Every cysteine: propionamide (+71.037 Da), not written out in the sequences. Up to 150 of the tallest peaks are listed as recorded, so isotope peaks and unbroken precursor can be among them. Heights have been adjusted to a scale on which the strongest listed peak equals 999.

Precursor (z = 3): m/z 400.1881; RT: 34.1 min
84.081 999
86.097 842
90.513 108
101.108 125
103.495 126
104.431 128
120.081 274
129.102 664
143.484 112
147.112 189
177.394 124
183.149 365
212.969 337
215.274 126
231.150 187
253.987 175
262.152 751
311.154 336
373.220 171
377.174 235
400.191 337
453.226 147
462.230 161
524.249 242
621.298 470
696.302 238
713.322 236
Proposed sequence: NYQTAPFDSR (fairly high, 90%)
Modified residues: none | Formula: C52H75N15O18 | Calculated mass: 1197.5415 Da | Error: +0.8 ppm | Share of listed intensity explained: 32% | Bonds covered: 4 of 9 | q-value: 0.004 | Protein match: Cytochrome c oxidase subunit 6B1 (COX6B1, P00429) | Protein positions: 11-20 | Species: Bos taurus | Observed mass: 1197.542 Da
Peak identities: 262.152 y2 | 377.174 y3 | 524.249 y4 | 621.298 y5 | 311.154 y5²⁺ | 400.191 prec³⁺ | 120.081 Imm-F

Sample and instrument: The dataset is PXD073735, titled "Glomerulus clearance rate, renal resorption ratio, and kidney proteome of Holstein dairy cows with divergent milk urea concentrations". Derived from Bos taurus. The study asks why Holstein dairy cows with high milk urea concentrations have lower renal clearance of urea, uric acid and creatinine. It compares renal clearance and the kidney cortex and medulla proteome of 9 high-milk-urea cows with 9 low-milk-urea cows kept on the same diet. The enzyme used for digestion was trypsin. Measured on Q Exactive HF.